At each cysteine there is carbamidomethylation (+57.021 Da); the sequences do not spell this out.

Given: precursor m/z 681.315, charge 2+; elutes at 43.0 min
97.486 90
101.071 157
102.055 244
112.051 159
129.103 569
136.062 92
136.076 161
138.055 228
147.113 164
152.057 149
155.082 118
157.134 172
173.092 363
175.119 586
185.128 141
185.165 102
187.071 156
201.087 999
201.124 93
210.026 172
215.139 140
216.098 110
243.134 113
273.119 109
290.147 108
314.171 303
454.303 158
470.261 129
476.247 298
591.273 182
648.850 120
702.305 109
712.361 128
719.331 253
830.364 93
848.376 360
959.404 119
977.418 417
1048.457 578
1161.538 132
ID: AELAEEQDSVDR
Probability: 0.99
PTMs: none; Monoisotopic mass: 1360.6107 Da; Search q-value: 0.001; Measured neutral mass: 1360.615 Da; Cleavage: one end was not made by the enzyme; Order not shown by the fragments: A1-E2, S9-V10
Labelled peaks:
Q immonium	101.071
E immonium	102.055
internal LA-CO	157.134
a2	173.092
y1	175.119
internal LA	185.128
b2	201.087
internal EL-CO	215.139
internal EL	243.134
y2-NH3	273.119
y2	290.147
b3	314.171
y4	476.247
y5	591.273
y6-NH3	702.305
y6	719.331
y7-H2O	830.364
y7	848.376
y8-H2O	959.404
y8	977.418
y9	1048.457
y10	1161.538

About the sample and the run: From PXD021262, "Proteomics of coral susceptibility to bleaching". Sample details: organism: Montipora capitata; material: coral tissue and skeletal matrix. Enzyme: trypsin. Spectra from Q Exactive, fragmentation method HCD.